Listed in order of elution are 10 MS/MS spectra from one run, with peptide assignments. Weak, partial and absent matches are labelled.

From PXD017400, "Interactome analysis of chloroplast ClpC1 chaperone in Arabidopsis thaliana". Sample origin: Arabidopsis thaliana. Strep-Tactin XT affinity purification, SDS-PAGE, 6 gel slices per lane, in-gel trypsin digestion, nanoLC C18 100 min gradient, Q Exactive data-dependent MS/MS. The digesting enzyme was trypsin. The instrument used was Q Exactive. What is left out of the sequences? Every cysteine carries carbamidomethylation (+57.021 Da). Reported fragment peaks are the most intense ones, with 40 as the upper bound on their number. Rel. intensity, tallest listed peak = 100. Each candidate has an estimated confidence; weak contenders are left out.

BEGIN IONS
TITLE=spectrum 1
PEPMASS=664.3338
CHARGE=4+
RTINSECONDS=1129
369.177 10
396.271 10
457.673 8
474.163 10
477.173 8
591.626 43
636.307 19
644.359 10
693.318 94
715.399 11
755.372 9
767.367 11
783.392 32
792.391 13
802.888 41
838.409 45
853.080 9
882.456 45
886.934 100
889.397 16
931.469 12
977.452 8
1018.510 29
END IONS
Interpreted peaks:
| m/z | ion |
|---|---|
| 644.359 | y_6+ |
| 715.399 | y_7+ |
| 931.469 | y_9+ |
| 1018.510 | y_10+ |
| 767.367 | y_14++ |
| 802.888 | y_15++ |
| 838.409 | y_16++ |
| 886.934 | y_17++ |
| 591.626 | y_17+++ |
| 783.392 | b_7+ |
| 882.456 | b_8+ |
| 369.177 | PAAE internal |
Leading candidate: VEEEKPAVPAAEEEKSSEAAPVETK (confidence 0.90)

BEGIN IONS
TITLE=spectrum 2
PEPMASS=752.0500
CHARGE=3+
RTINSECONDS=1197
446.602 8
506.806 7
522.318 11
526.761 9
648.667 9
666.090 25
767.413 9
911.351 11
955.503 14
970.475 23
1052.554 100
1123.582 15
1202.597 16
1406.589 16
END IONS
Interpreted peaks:
| m/z | ion |
|---|---|
| 522.318 | y_4+ |
| 767.413 | y_7+ |
| 955.503 | y_9+ |
| 1052.554 | y_10+ |
| 1123.582 | y_11+ |
| 970.475 | y_19++ |
| 1202.597 | b_12+ |
Leading candidate: SQVSVAADKNMAPSTSGTPIHR (confidence 0.90)

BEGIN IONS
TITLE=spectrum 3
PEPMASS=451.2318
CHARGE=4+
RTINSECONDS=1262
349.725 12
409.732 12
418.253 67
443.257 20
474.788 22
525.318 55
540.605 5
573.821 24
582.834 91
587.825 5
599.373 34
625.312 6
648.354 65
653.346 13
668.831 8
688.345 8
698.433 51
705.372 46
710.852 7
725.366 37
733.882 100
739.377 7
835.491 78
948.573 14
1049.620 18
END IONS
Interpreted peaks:
| m/z | ion |
|---|---|
| 443.257 | y_4+ |
| 599.373 | y_5+ |
| 698.433 | y_6+ |
| 349.725 | y_6++ |
| 835.491 | y_7+ |
| 418.253 | y_7++ |
| 948.573 | y_8+ |
| 474.788 | y_8++ |
| 1049.620 | y_9+ |
| 525.318 | y_9++ |
| 582.834 | y_10++ |
| 648.354 | y_11++ |
| 705.372 | y_12++ |
| 733.882 | y_13++ |
| 409.732 | y_7-NH3++ |
| 573.821 | y_10-H2O++ |
| 725.366 | y_13-NH3++ |
Leading candidate: FSTGNMDTLHVRPQAK (confidence 0.99)

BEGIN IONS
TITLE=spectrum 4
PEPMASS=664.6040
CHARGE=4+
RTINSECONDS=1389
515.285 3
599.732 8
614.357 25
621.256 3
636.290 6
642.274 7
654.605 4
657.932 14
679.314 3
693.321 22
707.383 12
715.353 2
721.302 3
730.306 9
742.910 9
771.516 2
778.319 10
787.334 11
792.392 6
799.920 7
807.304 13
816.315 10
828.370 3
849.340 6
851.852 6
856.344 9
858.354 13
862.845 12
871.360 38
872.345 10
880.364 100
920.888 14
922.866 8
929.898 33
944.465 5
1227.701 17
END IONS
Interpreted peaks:
| m/z | ion |
|---|---|
| 771.516 | y_7+ |
| 1227.701 | y_11+ |
| 614.357 | y_11++ |
| 707.383 | y_13++ |
| 742.910 | y_14++ |
| 799.920 | y_15++ |
| 715.353 | b_6+ |
| 944.465 | b_8+ |
Leading candidate: VDKKEDTQLNAGEPTEEGIKNVIK (confidence 0.90)

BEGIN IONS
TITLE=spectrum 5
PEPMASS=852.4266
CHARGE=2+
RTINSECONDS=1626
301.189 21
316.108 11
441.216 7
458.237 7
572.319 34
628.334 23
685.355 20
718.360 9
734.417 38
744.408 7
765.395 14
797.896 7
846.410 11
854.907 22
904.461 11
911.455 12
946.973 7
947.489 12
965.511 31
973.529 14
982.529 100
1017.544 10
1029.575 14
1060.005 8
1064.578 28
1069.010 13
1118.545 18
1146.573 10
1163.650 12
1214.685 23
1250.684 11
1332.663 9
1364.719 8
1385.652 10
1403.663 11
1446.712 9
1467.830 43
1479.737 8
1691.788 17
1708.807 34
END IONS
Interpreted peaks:
| m/z | ion |
|---|---|
| 301.189 | y_3+ |
| 718.360 | y_7+ |
| 904.461 | y_9+ |
| 1017.544 | y_10+ |
| 1146.573 | y_11+ |
| 1332.663 | y_12+ |
| 1446.712 | y_13+ |
| 1403.663 | b_12+ |
| 1385.652 | b_12-H2O+ |
Leading candidate: EKNWELSVGCSIPGK (confidence 0.90)

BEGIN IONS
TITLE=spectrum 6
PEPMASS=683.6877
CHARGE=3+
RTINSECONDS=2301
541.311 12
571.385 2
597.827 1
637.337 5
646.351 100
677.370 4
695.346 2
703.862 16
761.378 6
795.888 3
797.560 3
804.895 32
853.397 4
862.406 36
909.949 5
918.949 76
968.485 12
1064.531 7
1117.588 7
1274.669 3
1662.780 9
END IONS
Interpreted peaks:
| m/z | ion |
|---|---|
| 597.827 | y_10++ |
| 646.351 | y_11++ |
| 703.862 | y_12++ |
| 761.378 | y_13++ |
| 804.895 | y_14++ |
| 862.406 | y_15++ |
| 918.949 | y_16++ |
| 1064.531 | y_9-NH3+ |
| 1274.669 | y_11-NH3+ |
| 695.346 | y_12-NH3++ |
| 795.888 | y_14-H2O++ |
| 853.397 | y_15-H2O++ |
| 909.949 | y_16-H2O++ |
Leading candidate: IVLDSDDPLFGGFNRLDR (confidence 0.90)

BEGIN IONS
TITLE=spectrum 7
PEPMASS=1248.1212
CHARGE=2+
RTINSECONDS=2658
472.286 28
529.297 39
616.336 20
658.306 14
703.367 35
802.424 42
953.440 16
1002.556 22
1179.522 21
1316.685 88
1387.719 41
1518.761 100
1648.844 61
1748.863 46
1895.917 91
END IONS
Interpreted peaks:
| m/z | ion |
|---|---|
| 529.297 | y_5+ |
| 616.336 | y_6+ |
| 703.367 | y_7+ |
| 802.424 | y_8+ |
| 1002.556 | y_10+ |
| 1316.685 | y_12+ |
| 1387.719 | y_13+ |
| 1518.761 | y_14+ |
| 1748.863 | y_16+ |
| 1895.917 | y_17+ |
| 1179.522 | b_10+ |
Leading candidate: LTQQEFTEMAWQSIVSSPDVAK (confidence 0.90)

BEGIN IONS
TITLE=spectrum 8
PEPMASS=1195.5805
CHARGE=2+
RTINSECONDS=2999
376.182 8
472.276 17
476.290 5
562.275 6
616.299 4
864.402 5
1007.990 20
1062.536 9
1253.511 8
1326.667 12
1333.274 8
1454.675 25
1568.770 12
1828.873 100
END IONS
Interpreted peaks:
| m/z | ion |
|---|---|
| 1062.536 | y_10+ |
| 1326.667 | y_12+ |
| 1568.770 | y_14+ |
| 1828.873 | y_16+ |
| 1007.990 | y_17++ |
| 376.182 | b_3+ |
| 562.275 | b_4+ |
Leading candidate: FEVWPYLETYTEDAAVELSK (confidence 0.90)

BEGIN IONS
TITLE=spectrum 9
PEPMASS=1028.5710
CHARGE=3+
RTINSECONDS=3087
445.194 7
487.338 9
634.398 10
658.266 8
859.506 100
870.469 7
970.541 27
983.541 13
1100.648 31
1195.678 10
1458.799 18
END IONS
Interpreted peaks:
| m/z | ion |
|---|---|
| 634.398 | y_6+ |
| 859.506 | y_8+ |
| 1100.648 | y_10+ |
| 983.541 | b_10+ |
| 970.541 | y_9-NH3+ |
| 445.194 | LSDE internal |
Leading candidate: ILLESGLGEALVSSGLSDELLQPQFGIGLK (confidence 0.60)

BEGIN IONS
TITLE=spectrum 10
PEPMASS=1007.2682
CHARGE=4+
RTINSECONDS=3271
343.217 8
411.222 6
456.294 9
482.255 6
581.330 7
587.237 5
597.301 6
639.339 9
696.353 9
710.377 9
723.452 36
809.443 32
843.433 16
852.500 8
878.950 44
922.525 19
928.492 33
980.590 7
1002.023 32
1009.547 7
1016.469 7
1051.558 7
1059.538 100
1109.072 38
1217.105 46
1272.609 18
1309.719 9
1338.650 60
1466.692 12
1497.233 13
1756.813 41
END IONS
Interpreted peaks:
| m/z | ion |
|---|---|
| 456.294 | y_4+ |
| 723.452 | y_7+ |
| 852.500 | y_8+ |
| 980.590 | y_9+ |
| 1309.719 | y_12+ |
| 843.433 | y_15++ |
| 878.950 | y_16++ |
| 928.492 | y_17++ |
| 1002.023 | y_18++ |
| 1059.538 | y_19++ |
| 1109.072 | y_20++ |
| 1217.105 | y_22++ |
| 1338.650 | y_24++ |
| 639.339 | b_6+ |
| 710.377 | b_7+ |
| 809.443 | b_8+ |
| 922.525 | b_9+ |
| 411.222 | PLAE internal |
| 581.330 | PLAEAV internal |
Leading candidate: LDPLAEAVLLSDLDQDTVDFVANFDNSQKEPAVLPAR (confidence 0.90)